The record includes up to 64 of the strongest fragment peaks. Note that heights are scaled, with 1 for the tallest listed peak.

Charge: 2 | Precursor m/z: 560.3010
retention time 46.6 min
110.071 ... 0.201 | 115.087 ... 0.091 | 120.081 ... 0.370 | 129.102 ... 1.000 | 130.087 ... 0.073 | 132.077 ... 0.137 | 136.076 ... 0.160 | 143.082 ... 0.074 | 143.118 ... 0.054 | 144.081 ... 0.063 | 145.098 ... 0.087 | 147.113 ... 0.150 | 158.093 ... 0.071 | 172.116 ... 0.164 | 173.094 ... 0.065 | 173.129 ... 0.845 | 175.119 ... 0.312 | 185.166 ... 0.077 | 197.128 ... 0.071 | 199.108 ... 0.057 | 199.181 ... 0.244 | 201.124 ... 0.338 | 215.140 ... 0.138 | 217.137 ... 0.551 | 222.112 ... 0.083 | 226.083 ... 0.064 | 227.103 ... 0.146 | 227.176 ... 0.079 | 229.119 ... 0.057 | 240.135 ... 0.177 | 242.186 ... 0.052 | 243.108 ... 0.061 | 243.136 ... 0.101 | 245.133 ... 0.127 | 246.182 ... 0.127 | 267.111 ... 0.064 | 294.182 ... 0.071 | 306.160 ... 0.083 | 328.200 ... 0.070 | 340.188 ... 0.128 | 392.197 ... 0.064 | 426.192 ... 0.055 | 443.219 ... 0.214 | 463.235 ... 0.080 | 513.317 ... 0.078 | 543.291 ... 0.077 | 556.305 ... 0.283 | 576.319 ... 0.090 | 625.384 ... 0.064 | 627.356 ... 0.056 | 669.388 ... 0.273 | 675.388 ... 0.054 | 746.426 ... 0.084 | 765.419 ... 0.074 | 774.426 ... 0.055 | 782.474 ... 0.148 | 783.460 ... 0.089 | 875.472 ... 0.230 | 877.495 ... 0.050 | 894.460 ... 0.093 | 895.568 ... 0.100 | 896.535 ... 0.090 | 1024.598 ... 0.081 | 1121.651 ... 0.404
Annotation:
147.113: y1 +K
392.197: y3 +NM
463.235: y4 +A
576.319: y5 +L
675.388: y6 +V
746.426: y7 +A
875.472: y8 +E
245.133: b2 +ML
129.102: y1-H2O
130.087: y1-NH3
217.137: a2
Peptide: MLEAVLANMK
ID confidence: almost certain
Molecular formula: C48H86N12O14S2 | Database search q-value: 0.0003 | Neutral mass: 1118.587 Da | Order not shown by the fragments: M1-L2, N8-M9
Likely also present: SLVEKPELLLLHMR (3+, m/z 559.99): y1 175.119, b2 201.124, y2 306.160, y3 443.219, y4 556.305, y5 669.388, y6 782.474, y8 1024.598, y9 1121.651

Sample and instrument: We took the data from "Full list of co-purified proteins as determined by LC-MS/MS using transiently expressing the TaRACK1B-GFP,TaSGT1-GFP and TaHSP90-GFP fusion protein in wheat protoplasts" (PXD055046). Sample organism: Triticum aestivum. Experimental condition: material: protoplasts; genotype: transient expression of TaSGT1-GFP; treatment: bait TaSGT1-GFP; time: 16 h after transfection; extract: immunoprecipitation eluate. Proteins were proteolysed with trypsin. Ion dissociation was performed by HCD.